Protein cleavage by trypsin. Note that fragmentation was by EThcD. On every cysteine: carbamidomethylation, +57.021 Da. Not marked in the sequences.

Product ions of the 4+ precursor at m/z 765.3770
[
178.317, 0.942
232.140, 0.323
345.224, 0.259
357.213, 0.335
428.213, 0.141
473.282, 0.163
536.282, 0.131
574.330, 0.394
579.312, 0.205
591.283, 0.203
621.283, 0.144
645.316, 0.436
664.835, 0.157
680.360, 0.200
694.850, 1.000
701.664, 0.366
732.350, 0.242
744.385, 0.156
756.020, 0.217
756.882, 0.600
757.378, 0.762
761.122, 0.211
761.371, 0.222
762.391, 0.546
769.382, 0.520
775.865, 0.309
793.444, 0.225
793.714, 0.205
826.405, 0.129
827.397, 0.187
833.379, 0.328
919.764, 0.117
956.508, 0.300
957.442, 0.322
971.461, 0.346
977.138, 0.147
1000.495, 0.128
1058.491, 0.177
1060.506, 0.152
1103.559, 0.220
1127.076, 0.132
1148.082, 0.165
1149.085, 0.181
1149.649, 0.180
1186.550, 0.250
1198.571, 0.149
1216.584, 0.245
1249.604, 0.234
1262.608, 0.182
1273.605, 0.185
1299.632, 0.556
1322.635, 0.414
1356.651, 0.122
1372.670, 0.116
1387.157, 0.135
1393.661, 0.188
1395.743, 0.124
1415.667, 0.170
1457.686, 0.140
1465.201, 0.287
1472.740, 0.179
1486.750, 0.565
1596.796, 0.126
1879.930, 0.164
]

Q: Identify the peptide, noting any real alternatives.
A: KEFNKDGMDVGPQSDNVQLYITFEGVK, high

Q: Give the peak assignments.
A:
* 536.282 = c4+
* 579.312 = y5+
* 591.283 = c10++
* 621.283 = b17+++
* 680.360 = y6+
* 701.664 = b19+++
* 732.350 = c13++
* 756.020 = b20+++
* 761.122 = parent-NH3++++
* 761.371 = parent-NH3++++ isotope
* 775.865 = c14++
* 793.444 = y7+
* 793.714 = b21+++
* 827.397 = b22+++
* 833.379 = c15++
* 956.508 = y8+
* 971.461 = b26+++
* 977.138 = c26+++
* 1060.506 = c19++
* 1198.571 = c21++
* 1262.608 = z23++
* 1322.635 = c23++
* 1387.157 = c24++
* 1395.743 = z12+H+
* 1415.667 = c25++
* 1457.686 = z26++
* 1465.201 = c26++
* 1596.796 = z14+
* 1879.930 = z17+H+

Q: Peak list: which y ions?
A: y5, y6, y7 and y8.

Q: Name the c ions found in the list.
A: c4, c10, c13, c14, c15, c19, c21, c23, c24, c25 and c26.

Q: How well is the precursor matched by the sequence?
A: With a calculated m/z of 765.3761, the error comes to +1.2 ppm.